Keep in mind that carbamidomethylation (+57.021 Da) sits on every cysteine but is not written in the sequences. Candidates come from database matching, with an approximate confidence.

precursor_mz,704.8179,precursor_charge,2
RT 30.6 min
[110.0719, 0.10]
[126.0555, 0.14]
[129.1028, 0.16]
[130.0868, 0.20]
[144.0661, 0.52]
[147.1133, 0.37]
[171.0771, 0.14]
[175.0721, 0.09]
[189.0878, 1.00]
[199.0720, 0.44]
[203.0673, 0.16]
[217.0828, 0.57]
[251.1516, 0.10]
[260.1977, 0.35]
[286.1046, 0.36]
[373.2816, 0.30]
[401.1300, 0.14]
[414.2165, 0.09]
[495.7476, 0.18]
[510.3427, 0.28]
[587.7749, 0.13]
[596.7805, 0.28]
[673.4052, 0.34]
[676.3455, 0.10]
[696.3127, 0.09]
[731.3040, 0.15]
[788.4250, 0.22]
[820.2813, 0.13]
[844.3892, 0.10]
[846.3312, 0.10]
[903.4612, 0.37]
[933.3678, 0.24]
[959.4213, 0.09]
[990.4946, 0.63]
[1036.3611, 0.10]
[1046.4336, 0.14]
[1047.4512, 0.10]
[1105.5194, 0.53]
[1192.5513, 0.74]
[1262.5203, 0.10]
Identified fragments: 147.1133 (y1); 260.1977 (y2); 373.2816 (y3); 510.3427 (y4); 673.4052 (y5); 788.4250 (y6); 903.4612 (y7); 990.4946 (y8); 495.7476 (y8++); 1105.5194 (y9); 1192.5513 (y10); 596.7805 (y10++); 217.0828 (b2); 1036.3611 (b9); 1262.5203 (b11); 129.1028 (y1-H2O); 130.0868 (y1-NH3); 587.7749 (y10-H2O++); 199.0720 (b2-H2O); 286.1046 (b3-H2O); 401.1300 (b4-H2O); 189.0878 (a2); 175.0721 (SD-CO internal); 203.0673 (SD internal); 251.1516 (HL internal); 414.2165 (YHL internal); 110.0719 (imm H)
Likeliest peptide: DTSDSDDYHLLK
Reliability: near certain
Modified residues: none; Precursor error: +4.1 ppm; Observed mass: 1407.621 Da; Order not fixed by the main ion series: D1-T2

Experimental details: Sampled organism(s): Homo sapiens. Fragmented by HCD.